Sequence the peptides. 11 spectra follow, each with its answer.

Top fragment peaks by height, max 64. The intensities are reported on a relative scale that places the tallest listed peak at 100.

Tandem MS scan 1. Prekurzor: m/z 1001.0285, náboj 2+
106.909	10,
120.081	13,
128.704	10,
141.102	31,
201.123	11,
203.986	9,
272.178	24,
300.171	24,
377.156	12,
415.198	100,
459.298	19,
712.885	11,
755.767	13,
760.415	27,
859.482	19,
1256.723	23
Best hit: IWDVC[+57.0215]AGNLLVTEAGGVVK
Estimated probability: 90%
Theoretical neutral mass: 2000.0401 Da
Order not shown by the fragments: I1-W2, V4-A6, G7-L10, T12-A14, G15-K19
Explained peaks:
106.909	10 (n/a),
120.081	13 (n/a),
128.704	10 (n/a),
141.102	31 (n/a),
201.123	11 (int. VT),
203.986	9 (n/a),
272.178	24 (a2),
300.171	24 (b2),
377.156	12 (n/a),
415.198	100 (b3),
459.298	19 (y5),
712.885	11 (n/a),
755.767	13 (n/a),
760.415	27 (y8),
859.482	19 (y9),
1256.723	23 (y13)

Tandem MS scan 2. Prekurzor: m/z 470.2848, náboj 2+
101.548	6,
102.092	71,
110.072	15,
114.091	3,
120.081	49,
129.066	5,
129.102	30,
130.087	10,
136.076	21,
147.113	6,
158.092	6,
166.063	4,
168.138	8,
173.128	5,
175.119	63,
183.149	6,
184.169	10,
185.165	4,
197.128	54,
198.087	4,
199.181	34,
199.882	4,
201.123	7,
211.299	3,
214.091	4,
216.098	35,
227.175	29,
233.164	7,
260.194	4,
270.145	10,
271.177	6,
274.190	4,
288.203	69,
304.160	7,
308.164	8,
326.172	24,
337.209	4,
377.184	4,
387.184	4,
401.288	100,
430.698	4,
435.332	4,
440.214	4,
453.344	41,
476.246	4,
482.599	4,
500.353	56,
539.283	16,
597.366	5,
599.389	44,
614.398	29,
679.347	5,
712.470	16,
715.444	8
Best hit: [-17.0265]-QITNVILR
Estimated probability: 99%
Theoretical neutral mass: 938.5549 Da
Order not shown by the fragments: Q1-I2
Explained peaks:
101.548	6 (n/a),
102.092	71 (n/a),
110.072	15 (n/a),
114.091	3 (n/a),
120.081	49 (n/a),
129.066	5 (n/a),
129.102	30 (n/a),
130.087	10 (n/a),
136.076	21 (n/a),
147.113	6 (n/a),
158.092	6 (y1-17),
166.063	4 (n/a),
168.138	8 (n/a),
173.128	5 (n/a),
175.119	63 (y1),
183.149	6 (n/a),
184.169	10 (n/a),
185.165	4 (n/a),
197.128	54 (a2),
198.087	4 (int. TN-18),
199.181	34 (int. IL-28),
199.882	4 (n/a),
201.123	7 (n/a),
211.299	3 (n/a),
214.091	4 (n/a),
216.098	35 (int. TN),
227.175	29 (int. IL),
233.164	7 (n/a),
260.194	4 (n/a),
270.145	10 (n/a),
271.177	6 (y2-17),
274.190	4 (n/a),
288.203	69 (y2),
304.160	7 (n/a),
308.164	8 (b3-18),
326.172	24 (b3),
337.209	4 (n/a),
377.184	4 (n/a),
387.184	4 (n/a),
401.288	100 (y3),
430.698	4 (n/a),
435.332	4 (n/a),
440.214	4 (b4),
453.344	41 (n/a),
476.246	4 (n/a),
482.599	4 (n/a),
500.353	56 (y4),
539.283	16 (b5),
597.366	5 (y5-17),
599.389	44 (n/a),
614.398	29 (y5),
679.347	5 (n/a),
712.470	16 (n/a),
715.444	8 (y6)

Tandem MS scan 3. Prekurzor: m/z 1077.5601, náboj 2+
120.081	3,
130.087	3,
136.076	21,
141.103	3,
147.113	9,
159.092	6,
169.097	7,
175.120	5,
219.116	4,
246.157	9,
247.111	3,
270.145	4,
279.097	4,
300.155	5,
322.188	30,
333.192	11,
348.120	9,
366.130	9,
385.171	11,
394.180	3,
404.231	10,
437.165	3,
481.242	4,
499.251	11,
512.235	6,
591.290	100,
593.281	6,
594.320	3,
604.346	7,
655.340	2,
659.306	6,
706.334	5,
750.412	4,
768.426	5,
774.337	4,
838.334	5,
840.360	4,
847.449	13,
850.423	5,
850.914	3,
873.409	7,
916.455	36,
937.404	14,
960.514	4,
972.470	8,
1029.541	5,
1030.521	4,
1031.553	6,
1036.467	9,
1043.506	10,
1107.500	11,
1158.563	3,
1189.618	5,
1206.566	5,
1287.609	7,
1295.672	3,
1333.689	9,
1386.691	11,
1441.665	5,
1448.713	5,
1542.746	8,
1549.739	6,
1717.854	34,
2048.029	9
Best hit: GELGAALGVVEELPLDPGDFR
Estimated probability: 99%
Theoretical neutral mass: 2153.1004 Da
Order not shown by the fragments: G1-L3, G4-A6, L7-V9, V10-E12, P14-D16, P17-D19
Explained peaks:
120.081	3 (imm F),
130.087	3 (n/a),
136.076	21 (n/a),
141.103	3 (n/a),
147.113	9 (n/a),
159.092	6 (n/a),
169.097	7 (n/a),
175.120	5 (y1),
219.116	4 (n/a),
246.157	9 (n/a),
247.111	3 (n/a),
270.145	4 (n/a),
279.097	4 (n/a),
300.155	5 (b3),
322.188	30 (y2),
333.192	11 (n/a),
348.120	9 (n/a),
366.130	9 (n/a),
385.171	11 (n/a),
394.180	3 (n/a),
404.231	10 (n/a),
437.165	3 (n/a),
481.242	4 (b6-18),
499.251	11 (b6),
512.235	6 (n/a),
591.290	100 (y5),
593.281	6 (n/a),
594.320	3 (b7-18),
604.346	7 (n/a),
655.340	2 (n/a),
659.306	6 (n/a),
706.334	5 (n/a),
750.412	4 (b9-18),
768.426	5 (b9),
774.337	4 (n/a),
838.334	5 (n/a),
840.360	4 (n/a),
847.449	13 (n/a),
850.423	5 (n/a),
850.914	3 (n/a),
873.409	7 (n/a),
916.455	36 (y8),
937.404	14 (n/a),
960.514	4 (n/a),
972.470	8 (n/a),
1029.541	5 (y9),
1030.521	4 (n/a),
1031.553	6 (n/a),
1036.467	9 (n/a),
1043.506	10 (n/a),
1107.500	11 (n/a),
1158.563	3 (n/a),
1189.618	5 (n/a),
1206.566	5 (n/a),
1287.609	7 (n/a),
1295.672	3 (n/a),
1333.689	9 (n/a),
1386.691	11 (y12),
1441.665	5 (n/a),
1448.713	5 (n/a),
1542.746	8 (n/a),
1549.739	6 (n/a),
1717.854	34 (n/a),
2048.029	9 (n/a)

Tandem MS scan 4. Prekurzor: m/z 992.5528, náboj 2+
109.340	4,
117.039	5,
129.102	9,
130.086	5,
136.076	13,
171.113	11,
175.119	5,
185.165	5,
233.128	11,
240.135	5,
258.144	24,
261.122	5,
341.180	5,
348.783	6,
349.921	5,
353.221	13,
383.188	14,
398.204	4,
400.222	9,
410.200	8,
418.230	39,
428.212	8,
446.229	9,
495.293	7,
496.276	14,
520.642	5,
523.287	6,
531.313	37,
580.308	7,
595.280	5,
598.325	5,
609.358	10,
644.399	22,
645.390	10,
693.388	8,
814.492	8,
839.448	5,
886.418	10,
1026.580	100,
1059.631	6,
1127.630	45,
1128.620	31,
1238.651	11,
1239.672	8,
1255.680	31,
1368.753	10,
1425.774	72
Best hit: LGSTSLGIQTPDAVIIAAEK
Estimated probability: 99%
Theoretical neutral mass: 1983.0888 Da
Order not shown by the fragments: L1-G2, T4-S5, P11-D12, A13-V14, A17-K20
Explained peaks:
109.340	4 (n/a),
117.039	5 (n/a),
129.102	9 (y1-18),
130.086	5 (y1-17),
136.076	13 (n/a),
171.113	11 (b2),
175.119	5 (n/a),
185.165	5 (n/a),
233.128	11 (n/a),
240.135	5 (b3-18),
258.144	24 (b3),
261.122	5 (n/a),
341.180	5 (b4-18),
348.783	6 (n/a),
349.921	5 (n/a),
353.221	13 (n/a),
383.188	14 (n/a),
398.204	4 (n/a),
400.222	9 (y4-18),
410.200	8 (n/a),
418.230	39 (y4),
428.212	8 (b5-18),
446.229	9 (b5),
495.293	7 (n/a),
496.276	14 (int. PDAVI),
520.642	5 (n/a),
523.287	6 (n/a),
531.313	37 (y5),
580.308	7 (n/a),
595.280	5 (n/a),
598.325	5 (b7-18),
609.358	10 (int. PDAVII),
644.399	22 (y6),
645.390	10 (n/a),
693.388	8 (n/a),
814.492	8 (y8),
839.448	5 (b9-18),
886.418	10 (n/a),
1026.580	100 (y10),
1059.631	6 (n/a),
1127.630	45 (y11),
1128.620	31 (n/a),
1238.651	11 (y12-17),
1239.672	8 (n/a),
1255.680	31 (y12),
1368.753	10 (y13),
1425.774	72 (y14)

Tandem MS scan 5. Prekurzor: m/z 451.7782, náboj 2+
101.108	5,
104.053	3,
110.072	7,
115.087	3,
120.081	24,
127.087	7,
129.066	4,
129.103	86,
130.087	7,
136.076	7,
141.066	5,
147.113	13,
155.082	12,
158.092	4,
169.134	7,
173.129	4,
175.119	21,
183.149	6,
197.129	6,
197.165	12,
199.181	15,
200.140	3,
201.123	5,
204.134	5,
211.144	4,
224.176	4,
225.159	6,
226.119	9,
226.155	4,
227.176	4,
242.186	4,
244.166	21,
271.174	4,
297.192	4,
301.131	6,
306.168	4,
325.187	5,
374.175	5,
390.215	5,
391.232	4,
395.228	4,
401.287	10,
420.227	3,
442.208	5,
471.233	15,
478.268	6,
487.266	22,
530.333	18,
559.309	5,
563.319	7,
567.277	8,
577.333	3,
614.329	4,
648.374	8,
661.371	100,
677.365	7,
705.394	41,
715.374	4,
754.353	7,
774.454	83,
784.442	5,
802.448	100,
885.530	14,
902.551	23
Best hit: KLMELLR
Estimated probability: 98%
Theoretical neutral mass: 901.5419 Da
Order not shown by the fragments: none
Explained peaks:
101.108	5 (a1),
104.053	3 (imm M),
110.072	7 (n/a),
115.087	3 (n/a),
120.081	24 (n/a),
127.087	7 (n/a),
129.066	4 (n/a),
129.103	86 (n/a),
130.087	7 (n/a),
136.076	7 (n/a),
141.066	5 (n/a),
147.113	13 (n/a),
155.082	12 (n/a),
158.092	4 (y1-17),
169.134	7 (n/a),
173.129	4 (n/a),
175.119	21 (y1),
183.149	6 (n/a),
197.129	6 (n/a),
197.165	12 (n/a),
199.181	15 (n/a),
200.140	3 (n/a),
201.123	5 (n/a),
204.134	5 (n/a),
211.144	4 (n/a),
224.176	4 (b2-18),
225.159	6 (b2-17),
226.119	9 (n/a),
226.155	4 (n/a),
227.176	4 (n/a),
242.186	4 (b2),
244.166	21 (n/a),
271.174	4 (y2-17),
297.192	4 (n/a),
301.131	6 (n/a),
306.168	4 (n/a),
325.187	5 (n/a),
374.175	5 (int. LME),
390.215	5 (n/a),
391.232	4 (n/a),
395.228	4 (n/a),
401.287	10 (y3),
420.227	3 (n/a),
442.208	5 (n/a),
471.233	15 (n/a),
478.268	6 (n/a),
487.266	22 (n/a),
530.333	18 (y4),
559.309	5 (n/a),
563.319	7 (n/a),
567.277	8 (n/a),
577.333	3 (n/a),
614.329	4 (n/a),
648.374	8 (n/a),
661.371	100 (y5),
677.365	7 (n/a),
705.394	41 (n/a),
715.374	4 (n/a),
754.353	7 (n/a),
774.454	83 (y6),
784.442	5 (n/a),
802.448	100 (n/a),
885.530	14 (n/a),
902.551	23 (precursor)

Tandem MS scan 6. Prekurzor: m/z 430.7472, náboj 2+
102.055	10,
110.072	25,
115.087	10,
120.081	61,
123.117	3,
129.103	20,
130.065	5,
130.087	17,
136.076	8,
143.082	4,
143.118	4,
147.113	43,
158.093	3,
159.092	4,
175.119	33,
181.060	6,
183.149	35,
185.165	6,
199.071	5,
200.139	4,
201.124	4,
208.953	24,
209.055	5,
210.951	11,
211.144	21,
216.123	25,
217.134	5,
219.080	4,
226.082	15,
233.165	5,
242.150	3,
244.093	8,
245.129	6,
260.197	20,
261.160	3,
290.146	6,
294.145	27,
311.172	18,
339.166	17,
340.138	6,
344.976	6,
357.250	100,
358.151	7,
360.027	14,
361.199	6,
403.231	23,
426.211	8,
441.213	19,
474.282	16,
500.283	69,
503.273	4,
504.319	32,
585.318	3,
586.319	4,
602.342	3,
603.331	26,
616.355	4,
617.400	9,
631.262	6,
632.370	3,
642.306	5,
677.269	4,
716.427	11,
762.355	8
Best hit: ENLFPLK
Estimated probability: 98%
Theoretical neutral mass: 859.4804 Da
Order not shown by the fragments: E1-N2
Explained peaks:
102.055	10 (a1),
110.072	25 (n/a),
115.087	10 (n/a),
120.081	61 (imm F),
123.117	3 (n/a),
129.103	20 (y1-18),
130.065	5 (n/a),
130.087	17 (y1-17),
136.076	8 (n/a),
143.082	4 (n/a),
143.118	4 (n/a),
147.113	43 (y1),
158.093	3 (n/a),
159.092	4 (n/a),
175.119	33 (n/a),
181.060	6 (n/a),
183.149	35 (n/a),
185.165	6 (n/a),
199.071	5 (n/a),
200.139	4 (n/a),
201.124	4 (n/a),
208.953	24 (n/a),
209.055	5 (n/a),
210.951	11 (n/a),
211.144	21 (n/a),
216.123	25 (n/a),
217.134	5 (n/a),
219.080	4 (n/a),
226.082	15 (b2-18),
233.165	5 (n/a),
242.150	3 (n/a),
244.093	8 (b2),
245.129	6 (n/a),
260.197	20 (y2),
261.160	3 (n/a),
290.146	6 (n/a),
294.145	27 (n/a),
311.172	18 (n/a),
339.166	17 (b3-18),
340.138	6 (n/a),
344.976	6 (n/a),
357.250	100 (y3),
358.151	7 (n/a),
360.027	14 (n/a),
361.199	6 (n/a),
403.231	23 (n/a),
426.211	8 (n/a),
441.213	19 (n/a),
474.282	16 (n/a),
500.283	69 (n/a),
503.273	4 (n/a),
504.319	32 (y4),
585.318	3 (n/a),
586.319	4 (n/a),
602.342	3 (n/a),
603.331	26 (n/a),
616.355	4 (n/a),
617.400	9 (y5),
631.262	6 (n/a),
632.370	3 (n/a),
642.306	5 (n/a),
677.269	4 (n/a),
716.427	11 (n/a),
762.355	8 (n/a)

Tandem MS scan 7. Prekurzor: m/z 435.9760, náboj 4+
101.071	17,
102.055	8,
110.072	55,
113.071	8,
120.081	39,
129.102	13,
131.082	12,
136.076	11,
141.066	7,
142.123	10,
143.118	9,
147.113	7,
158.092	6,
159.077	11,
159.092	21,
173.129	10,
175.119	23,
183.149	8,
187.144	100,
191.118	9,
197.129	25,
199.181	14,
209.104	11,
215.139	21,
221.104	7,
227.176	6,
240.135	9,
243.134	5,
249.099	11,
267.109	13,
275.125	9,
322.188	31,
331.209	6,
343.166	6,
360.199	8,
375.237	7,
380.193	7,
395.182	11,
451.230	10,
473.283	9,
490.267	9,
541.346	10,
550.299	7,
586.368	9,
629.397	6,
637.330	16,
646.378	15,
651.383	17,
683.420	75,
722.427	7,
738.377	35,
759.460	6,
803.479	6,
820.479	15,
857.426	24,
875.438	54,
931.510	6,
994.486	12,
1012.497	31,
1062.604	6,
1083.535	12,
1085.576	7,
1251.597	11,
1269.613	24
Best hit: TIGTVWAHHTSVEFR
Estimated probability: 99%
Theoretical neutral mass: 1739.8744 Da
Order not shown by the fragments: T1-I2, G3-V5
Explained peaks:
101.071	17 (n/a),
102.055	8 (imm E),
110.072	55 (imm H),
113.071	8 (n/a),
120.081	39 (imm F),
129.102	13 (n/a),
131.082	12 (int. GT-28),
136.076	11 (n/a),
141.066	7 (int. GT-18),
142.123	10 (n/a),
143.118	9 (n/a),
147.113	7 (n/a),
158.092	6 (y1-17),
159.077	11 (int. GT),
159.092	21 (imm W),
173.129	10 (n/a),
175.119	23 (y1),
183.149	8 (n/a),
187.144	100 (a2),
191.118	9 (n/a),
197.129	25 (b2-18),
199.181	14 (n/a),
209.104	11 (int. AH),
215.139	21 (b2),
221.104	7 (n/a),
227.176	6 (n/a),
240.135	9 (n/a),
243.134	5 (n/a),
249.099	11 (n/a),
267.109	13 (n/a),
275.125	9 (int. HH),
322.188	31 (y2),
331.209	6 (n/a),
343.166	6 (n/a),
360.199	8 (n/a),
375.237	7 (n/a),
380.193	7 (n/a),
395.182	11 (int. WAH),
451.230	10 (y3),
473.283	9 (n/a),
490.267	9 (n/a),
541.346	10 (n/a),
550.299	7 (y4),
586.368	9 (n/a),
629.397	6 (n/a),
637.330	16 (y5),
646.378	15 (n/a),
651.383	17 (n/a),
683.420	75 (n/a),
722.427	7 (n/a),
738.377	35 (y6),
759.460	6 (n/a),
803.479	6 (n/a),
820.479	15 (n/a),
857.426	24 (y7-18),
875.438	54 (y7),
931.510	6 (n/a),
994.486	12 (y8-18),
1012.497	31 (y8),
1062.604	6 (n/a),
1083.535	12 (y9),
1085.576	7 (n/a),
1251.597	11 (y10-18),
1269.613	24 (y10)

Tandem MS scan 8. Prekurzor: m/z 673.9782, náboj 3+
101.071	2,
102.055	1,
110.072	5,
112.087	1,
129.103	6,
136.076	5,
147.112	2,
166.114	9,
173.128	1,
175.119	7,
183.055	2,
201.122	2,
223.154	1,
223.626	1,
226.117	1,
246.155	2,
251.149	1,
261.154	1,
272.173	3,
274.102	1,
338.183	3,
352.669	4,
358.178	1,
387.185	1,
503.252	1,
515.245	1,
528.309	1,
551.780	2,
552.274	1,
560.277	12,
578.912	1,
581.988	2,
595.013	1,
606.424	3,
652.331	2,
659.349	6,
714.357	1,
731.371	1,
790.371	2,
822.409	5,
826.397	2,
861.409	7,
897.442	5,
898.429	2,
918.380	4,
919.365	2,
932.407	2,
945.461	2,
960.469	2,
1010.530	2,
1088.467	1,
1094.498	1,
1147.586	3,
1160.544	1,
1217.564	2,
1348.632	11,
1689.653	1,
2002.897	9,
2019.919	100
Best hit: RSESVEDDVALDEEDRR
Estimated probability: 90%
Theoretical neutral mass: 2018.9141 Da
Order not shown by the fragments: S2-D7, V9-A10, L11-D12
Explained peaks:
101.071	2 (n/a),
102.055	1 (imm E),
110.072	5 (n/a),
112.087	1 (imm R-17),
129.103	6 (n/a),
136.076	5 (n/a),
147.112	2 (n/a),
166.114	9 (y2(2+)),
173.128	1 (n/a),
175.119	7 (y1),
183.055	2 (n/a),
201.122	2 (n/a),
223.154	1 (n/a),
223.626	1 (y3(2+)),
226.117	1 (n/a),
246.155	2 (n/a),
251.149	1 (n/a),
261.154	1 (n/a),
272.173	3 (n/a),
274.102	1 (n/a),
338.183	3 (n/a),
352.669	4 (y5(2+)),
358.178	1 (n/a),
387.185	1 (n/a),
503.252	1 (n/a),
515.245	1 (n/a),
528.309	1 (n/a),
551.780	2 (y9(2+)),
552.274	1 (n/a),
560.277	12 (n/a),
578.912	1 (n/a),
581.988	2 (n/a),
595.013	1 (n/a),
606.424	3 (n/a),
652.331	2 (n/a),
659.349	6 (n/a),
714.357	1 (n/a),
731.371	1 (n/a),
790.371	2 (n/a),
822.409	5 (n/a),
826.397	2 (n/a),
861.409	7 (n/a),
897.442	5 (n/a),
898.429	2 (n/a),
918.380	4 (b8),
919.365	2 (n/a),
932.407	2 (y16(2+)),
945.461	2 (n/a),
960.469	2 (n/a),
1010.530	2 (n/a),
1088.467	1 (b10),
1094.498	1 (n/a),
1147.586	3 (n/a),
1160.544	1 (n/a),
1217.564	2 (y10),
1348.632	11 (n/a),
1689.653	1 (n/a),
2002.897	9 (n/a),
2019.919	100 (precursor)

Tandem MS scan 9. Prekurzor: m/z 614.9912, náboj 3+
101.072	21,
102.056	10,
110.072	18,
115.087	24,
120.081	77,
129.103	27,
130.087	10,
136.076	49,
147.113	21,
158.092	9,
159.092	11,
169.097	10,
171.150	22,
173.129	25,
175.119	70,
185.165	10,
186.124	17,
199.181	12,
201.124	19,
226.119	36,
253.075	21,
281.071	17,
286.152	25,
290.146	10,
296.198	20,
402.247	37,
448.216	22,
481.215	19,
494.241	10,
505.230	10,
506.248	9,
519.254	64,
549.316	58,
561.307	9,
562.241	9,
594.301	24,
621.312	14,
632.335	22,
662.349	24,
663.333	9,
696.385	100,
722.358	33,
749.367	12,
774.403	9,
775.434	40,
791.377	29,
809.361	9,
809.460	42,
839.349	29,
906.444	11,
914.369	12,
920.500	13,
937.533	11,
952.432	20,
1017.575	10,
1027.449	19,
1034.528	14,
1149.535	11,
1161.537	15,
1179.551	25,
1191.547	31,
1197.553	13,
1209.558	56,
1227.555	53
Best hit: SQGHALQSPQLFFGLGR
Estimated probability: 99%
Theoretical neutral mass: 1841.9537 Da
Order not shown by the fragments: S1-A5, S8-P9, Q10-L11, G14-G16
Explained peaks:
101.072	21 (imm Q),
102.056	10 (n/a),
110.072	18 (imm H),
115.087	24 (n/a),
120.081	77 (imm F),
129.103	27 (n/a),
130.087	10 (n/a),
136.076	49 (n/a),
147.113	21 (n/a),
158.092	9 (y1-17),
159.092	11 (n/a),
169.097	10 (n/a),
171.150	22 (n/a),
173.129	25 (n/a),
175.119	70 (y1),
185.165	10 (n/a),
186.124	17 (n/a),
199.181	12 (n/a),
201.124	19 (n/a),
226.119	36 (n/a),
253.075	21 (n/a),
281.071	17 (n/a),
286.152	25 (n/a),
290.146	10 (n/a),
296.198	20 (n/a),
402.247	37 (y4),
448.216	22 (n/a),
481.215	19 (b5),
494.241	10 (n/a),
505.230	10 (n/a),
506.248	9 (n/a),
519.254	64 (n/a),
549.316	58 (y5),
561.307	9 (y10(2+)),
562.241	9 (n/a),
594.301	24 (b6),
621.312	14 (n/a),
632.335	22 (n/a),
662.349	24 (n/a),
663.333	9 (n/a),
696.385	100 (y6),
722.358	33 (b7),
749.367	12 (n/a),
774.403	9 (n/a),
775.434	40 (n/a),
791.377	29 (b8-18),
809.361	9 (n/a),
809.460	42 (n/a),
839.349	29 (n/a),
906.444	11 (b9),
914.369	12 (n/a),
920.500	13 (y8-17),
937.533	11 (y8),
952.432	20 (n/a),
1017.575	10 (n/a),
1027.449	19 (n/a),
1034.528	14 (n/a),
1149.535	11 (n/a),
1161.537	15 (n/a),
1179.551	25 (n/a),
1191.547	31 (n/a),
1197.553	13 (n/a),
1209.558	56 (n/a),
1227.555	53 (n/a)

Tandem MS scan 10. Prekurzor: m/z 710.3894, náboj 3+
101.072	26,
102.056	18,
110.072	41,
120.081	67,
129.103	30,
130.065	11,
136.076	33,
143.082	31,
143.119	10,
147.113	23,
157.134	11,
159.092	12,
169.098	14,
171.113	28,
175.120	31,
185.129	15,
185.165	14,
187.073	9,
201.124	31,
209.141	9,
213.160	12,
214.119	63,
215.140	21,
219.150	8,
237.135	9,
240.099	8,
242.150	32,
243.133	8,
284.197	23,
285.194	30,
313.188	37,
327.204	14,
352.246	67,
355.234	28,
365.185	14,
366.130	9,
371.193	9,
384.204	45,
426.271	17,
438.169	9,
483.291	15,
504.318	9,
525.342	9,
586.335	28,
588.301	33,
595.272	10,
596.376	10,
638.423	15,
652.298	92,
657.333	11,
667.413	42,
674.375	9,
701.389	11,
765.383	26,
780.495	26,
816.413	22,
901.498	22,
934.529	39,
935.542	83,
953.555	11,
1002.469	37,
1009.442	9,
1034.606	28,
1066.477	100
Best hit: AAAVLGIALVALGEDIGTEM[+15.9949]AK
Estimated probability: 99%
Theoretical neutral mass: 2128.1450 Da
Order not shown by the fragments: V10-L12, E14-D15, T18-E19, M20-A21
Explained peaks:
101.072	26 (n/a),
102.056	18 (imm E),
110.072	41 (n/a),
120.081	67 (n/a),
129.103	30 (y1-18),
130.065	11 (n/a),
136.076	33 (n/a),
143.082	31 (b2),
143.119	10 (n/a),
147.113	23 (y1),
157.134	11 (n/a),
159.092	12 (n/a),
169.098	14 (n/a),
171.113	28 (n/a),
175.120	31 (n/a),
185.129	15 (n/a),
185.165	14 (n/a),
187.073	9 (n/a),
201.124	31 (y2-17),
209.141	9 (n/a),
213.160	12 (n/a),
214.119	63 (b3),
215.140	21 (n/a),
219.150	8 (n/a),
237.135	9 (n/a),
240.099	8 (n/a),
242.150	32 (int. AAV),
243.133	8 (n/a),
284.197	23 (int. AVL),
285.194	30 (a4),
313.188	37 (b4),
327.204	14 (n/a),
352.246	67 (n/a),
355.234	28 (int. AAVL),
365.185	14 (y3),
366.130	9 (n/a),
371.193	9 (int. ALGE),
384.204	45 (n/a),
426.271	17 (b5),
438.169	9 (n/a),
483.291	15 (b6),
504.318	9 (n/a),
525.342	9 (n/a),
586.335	28 (n/a),
588.301	33 (y6-64),
595.272	10 (y5),
596.376	10 (b7),
638.423	15 (n/a),
652.298	92 (y6),
657.333	11 (n/a),
667.413	42 (b8),
674.375	9 (n/a),
701.389	11 (n/a),
765.383	26 (y7),
780.495	26 (b9),
816.413	22 (y8-64),
901.498	22 (n/a),
934.529	39 (n/a),
935.542	83 (n/a),
953.555	11 (n/a),
1002.469	37 (y10-64),
1009.442	9 (y9),
1034.606	28 (n/a),
1066.477	100 (y10)

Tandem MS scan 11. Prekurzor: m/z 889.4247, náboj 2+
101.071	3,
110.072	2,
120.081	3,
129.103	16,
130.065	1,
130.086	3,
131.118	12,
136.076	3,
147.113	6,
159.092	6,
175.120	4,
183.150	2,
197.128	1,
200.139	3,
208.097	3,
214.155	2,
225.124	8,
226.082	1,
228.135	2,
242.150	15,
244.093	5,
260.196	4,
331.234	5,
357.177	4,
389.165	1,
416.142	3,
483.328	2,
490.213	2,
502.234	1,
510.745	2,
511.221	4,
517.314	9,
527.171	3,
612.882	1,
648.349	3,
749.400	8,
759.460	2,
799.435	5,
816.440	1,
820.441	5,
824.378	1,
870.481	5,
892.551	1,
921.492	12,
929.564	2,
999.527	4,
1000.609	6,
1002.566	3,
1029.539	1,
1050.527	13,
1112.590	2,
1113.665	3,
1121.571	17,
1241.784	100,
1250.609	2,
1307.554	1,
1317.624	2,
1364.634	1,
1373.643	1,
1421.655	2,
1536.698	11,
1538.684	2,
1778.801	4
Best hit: LQDGNEAETATMWAIK
Estimated probability: 99%
Theoretical neutral mass: 1776.8352 Da
Order not shown by the fragments: L1-Q2
Explained peaks:
101.071	3 (imm Q),
110.072	2 (n/a),
120.081	3 (n/a),
129.103	16 (y1-18),
130.065	1 (n/a),
130.086	3 (y1-17),
131.118	12 (n/a),
136.076	3 (n/a),
147.113	6 (y1),
159.092	6 (imm W),
175.120	4 (n/a),
183.150	2 (n/a),
197.128	1 (n/a),
200.139	3 (n/a),
208.097	3 (n/a),
214.155	2 (a2),
225.124	8 (b2-17),
226.082	1 (n/a),
228.135	2 (n/a),
242.150	15 (b2),
244.093	5 (n/a),
260.196	4 (y2),
331.234	5 (y3),
357.177	4 (b3),
389.165	1 (int. MWA),
416.142	3 (int. DGNE),
483.328	2 (n/a),
490.213	2 (int. ATMW),
502.234	1 (n/a),
510.745	2 (n/a),
511.221	4 (b5-17),
517.314	9 (y4),
527.171	3 (n/a),
612.882	1 (n/a),
648.349	3 (y5),
749.400	8 (y6),
759.460	2 (n/a),
799.435	5 (n/a),
816.440	1 (n/a),
820.441	5 (y7),
824.378	1 (y15-17(2+)),
870.481	5 (n/a),
892.551	1 (n/a),
921.492	12 (y8),
929.564	2 (n/a),
999.527	4 (n/a),
1000.609	6 (n/a),
1002.566	3 (n/a),
1029.539	1 (n/a),
1050.527	13 (y9),
1112.590	2 (n/a),
1113.665	3 (n/a),
1121.571	17 (y10),
1241.784	100 (n/a),
1250.609	2 (y11),
1307.554	1 (n/a),
1317.624	2 (n/a),
1364.634	1 (y12),
1373.643	1 (n/a),
1421.655	2 (y13),
1536.698	11 (y14),
1538.684	2 (n/a),
1778.801	4 (n/a)

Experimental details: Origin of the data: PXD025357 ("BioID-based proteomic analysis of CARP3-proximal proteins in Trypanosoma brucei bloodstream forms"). The sample was prepared from Trypanosoma brucei. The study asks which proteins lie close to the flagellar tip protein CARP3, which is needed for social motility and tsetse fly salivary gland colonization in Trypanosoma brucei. The protein sample was treated with trypsin for digestion. Run on Q Exactive. Processing: isotope clusters collapsed and converted to charge 1; other peaks left as measured.